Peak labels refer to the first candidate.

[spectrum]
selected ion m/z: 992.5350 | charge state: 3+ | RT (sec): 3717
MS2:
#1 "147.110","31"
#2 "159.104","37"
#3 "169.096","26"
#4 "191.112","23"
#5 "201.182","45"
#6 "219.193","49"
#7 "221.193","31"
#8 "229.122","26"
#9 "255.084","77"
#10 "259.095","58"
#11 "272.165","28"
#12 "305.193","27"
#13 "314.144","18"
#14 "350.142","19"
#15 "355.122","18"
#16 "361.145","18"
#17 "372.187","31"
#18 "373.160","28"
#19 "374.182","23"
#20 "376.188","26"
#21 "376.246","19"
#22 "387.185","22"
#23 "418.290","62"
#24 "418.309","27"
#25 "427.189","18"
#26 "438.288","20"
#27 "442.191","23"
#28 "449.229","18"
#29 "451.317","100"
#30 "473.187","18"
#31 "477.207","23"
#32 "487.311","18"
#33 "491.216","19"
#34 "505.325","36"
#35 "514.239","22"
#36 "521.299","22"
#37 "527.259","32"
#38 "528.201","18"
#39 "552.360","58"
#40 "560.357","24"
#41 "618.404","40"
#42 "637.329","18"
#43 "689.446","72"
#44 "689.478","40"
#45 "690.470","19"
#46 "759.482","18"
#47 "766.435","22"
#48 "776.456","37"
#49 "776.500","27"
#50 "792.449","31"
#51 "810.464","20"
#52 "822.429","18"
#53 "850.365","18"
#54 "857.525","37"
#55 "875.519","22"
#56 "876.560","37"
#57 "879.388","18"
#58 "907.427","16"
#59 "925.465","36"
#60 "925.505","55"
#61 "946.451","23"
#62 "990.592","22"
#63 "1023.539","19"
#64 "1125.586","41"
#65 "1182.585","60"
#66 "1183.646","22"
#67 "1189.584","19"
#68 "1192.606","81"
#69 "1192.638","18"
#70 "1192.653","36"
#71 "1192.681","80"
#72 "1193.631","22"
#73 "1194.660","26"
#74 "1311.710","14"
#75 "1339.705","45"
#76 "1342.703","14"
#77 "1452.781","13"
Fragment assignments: 451.317 y1, 552.360 y2, 810.464 y4, 925.465 y5, 1125.586 y7, 1182.585 y8, 418.290 b1, 505.325 b2, 618.404 b3, 689.446 b4, 990.592 b7, 1192.638 b9, 1339.705 b10, 1452.781 b11, 792.449 y4-H2O, 487.311 b2-H2O, 857.525 b6-H2O, 1311.710 a10
Peptide matches:
1. [iTRAQ8plex]-ISLASVDSDFIDLLGSLDEETK[iTRAQ8plex] (very high)
Modified residues: an iTRAQ 8-plex tag on the N-terminus and an iTRAQ 8-plex tag on K22; Elemental formula: C117[13C]14H215N29[15N]2O46; Calculated monoisotopic mass: 2974.5848 Da; Precursor mass error: -0.5 ppm; Explained intensity: 30%; Precursor neutral mass: 2974.583 Da; Order not fixed by the main ion series: S5-D7, S8-D9, D12-L14, S16-L17

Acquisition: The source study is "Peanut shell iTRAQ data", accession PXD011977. The sample was sourced from Arachis hypogaea. Experimental condition: run type: fraction series; material: shell; extract: high-pH reversed-phase peptide fraction; itraq channels: mixed treatment conditions. Proteins were digested with trypsin. MS/MS acquired on TripleTOF 5600.